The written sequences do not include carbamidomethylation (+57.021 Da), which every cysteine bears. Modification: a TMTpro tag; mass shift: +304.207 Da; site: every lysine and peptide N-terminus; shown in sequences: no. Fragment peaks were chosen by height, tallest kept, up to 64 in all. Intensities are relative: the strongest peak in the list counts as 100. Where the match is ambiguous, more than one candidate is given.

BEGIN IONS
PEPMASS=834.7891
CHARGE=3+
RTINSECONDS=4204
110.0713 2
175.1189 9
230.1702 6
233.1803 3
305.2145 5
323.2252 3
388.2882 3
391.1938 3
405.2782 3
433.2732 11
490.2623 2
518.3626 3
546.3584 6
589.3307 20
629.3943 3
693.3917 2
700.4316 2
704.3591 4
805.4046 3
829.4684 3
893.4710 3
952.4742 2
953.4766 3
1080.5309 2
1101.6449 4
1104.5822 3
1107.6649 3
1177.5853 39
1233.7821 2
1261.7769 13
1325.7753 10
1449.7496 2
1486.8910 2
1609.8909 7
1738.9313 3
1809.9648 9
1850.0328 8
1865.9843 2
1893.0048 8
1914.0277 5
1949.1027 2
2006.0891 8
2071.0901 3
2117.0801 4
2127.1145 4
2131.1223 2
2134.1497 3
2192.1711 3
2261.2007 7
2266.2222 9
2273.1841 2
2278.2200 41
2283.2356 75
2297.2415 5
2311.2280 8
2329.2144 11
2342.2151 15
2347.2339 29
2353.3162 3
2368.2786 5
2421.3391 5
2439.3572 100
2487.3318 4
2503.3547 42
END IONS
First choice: QLM[Oxidation]AEKPQFTDVVSER (0.99)
Molecular formula: C97[13C]14H182N24[15N]4O34S | Theoretical neutral mass: 2501.3445 Da | Backbone bonds with an ion: 14 of 15 | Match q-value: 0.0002 | Measured neutral mass: 2501.345 Da | Residues whose order the peaks leave open: S14-E15
Matched peaks:
ion	m/z
y10	1177.59
y5	589.33
b6-CH4SO	1261.78
b1	433.27
b6	1325.78
y13	1809.96
y1	175.12
b15-NH3	2311.23
y14-CH4SO	1893.00
b11-CH4SO	1850.03
y15-CH4SO	2006.09
y11	1609.89
b2	546.36
intact tag	305.21
b11	1914.03
y6	704.36
b5	893.47
a2	518.36
a1	405.28
y7	805.40
y3	391.19
y12	1738.93
b3-CH4SO	629.39
b5-CH4SO	829.47
b12-CH4SO	1949.10
y4	490.26
y9	1080.53
b3	693.39
y8	952.47
b4-CH4SO	700.43
b8-CH4SO	1486.89

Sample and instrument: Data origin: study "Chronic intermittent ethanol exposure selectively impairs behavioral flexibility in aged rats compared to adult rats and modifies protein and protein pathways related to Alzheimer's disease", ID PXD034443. The material is from Rattus norvegicus. Digestion protease: trypsin. The peptides were measured on Q Exactive HF.